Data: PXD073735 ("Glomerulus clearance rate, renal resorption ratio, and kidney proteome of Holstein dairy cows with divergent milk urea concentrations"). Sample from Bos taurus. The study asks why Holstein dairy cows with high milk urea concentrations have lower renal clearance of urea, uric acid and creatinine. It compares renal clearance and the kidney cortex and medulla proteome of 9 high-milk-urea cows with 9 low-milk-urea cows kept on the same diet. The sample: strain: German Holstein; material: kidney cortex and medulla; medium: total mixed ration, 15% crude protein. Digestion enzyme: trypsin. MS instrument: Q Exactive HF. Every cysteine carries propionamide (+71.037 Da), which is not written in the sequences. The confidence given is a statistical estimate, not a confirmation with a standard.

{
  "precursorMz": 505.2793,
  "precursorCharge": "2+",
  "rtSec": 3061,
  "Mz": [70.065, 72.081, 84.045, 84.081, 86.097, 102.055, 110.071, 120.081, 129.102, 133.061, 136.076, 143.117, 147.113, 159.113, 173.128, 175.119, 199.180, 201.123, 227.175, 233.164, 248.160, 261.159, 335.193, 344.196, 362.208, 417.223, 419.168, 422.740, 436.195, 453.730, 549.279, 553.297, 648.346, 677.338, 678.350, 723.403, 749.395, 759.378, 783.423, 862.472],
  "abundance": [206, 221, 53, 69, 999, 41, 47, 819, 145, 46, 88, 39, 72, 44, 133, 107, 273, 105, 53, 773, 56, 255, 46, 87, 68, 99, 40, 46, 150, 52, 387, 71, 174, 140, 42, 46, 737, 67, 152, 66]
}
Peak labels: 175.119 = y1, 436.195 = y3, 549.279 = y4, 648.346 = y5, 749.395 = y6, 862.472 = y7, 261.159 = b2, 362.208 = b3, 419.168 = y3-NH3, 422.740 = y7-H2O^2, 344.196 = b3-H2O, 233.164 = a2, 173.128 = int(TV-CO), 201.123 = int(TV), 72.081 = V immonium, 86.097 = L/I immonium, 120.081 = F immonium
Putative IDs:
  FLTVLCSR, probability 99%
Modifications: only the fixed ones
Chemical formula: C45H76N12O12S
Theoretical neutral mass: 1008.5426 Da
Bond coverage: 6 of 7
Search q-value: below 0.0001
Protein: Annexin A4 (ANXA4, P13214)
Residues the ladder does not order: C6-S7
Likely also present: RPYPYLAVYAATK (3+), giving 147.113 = y1, 248.160 = y2, 417.223 = b3, 553.297 = y5, 677.338 = b5, 723.403 = y7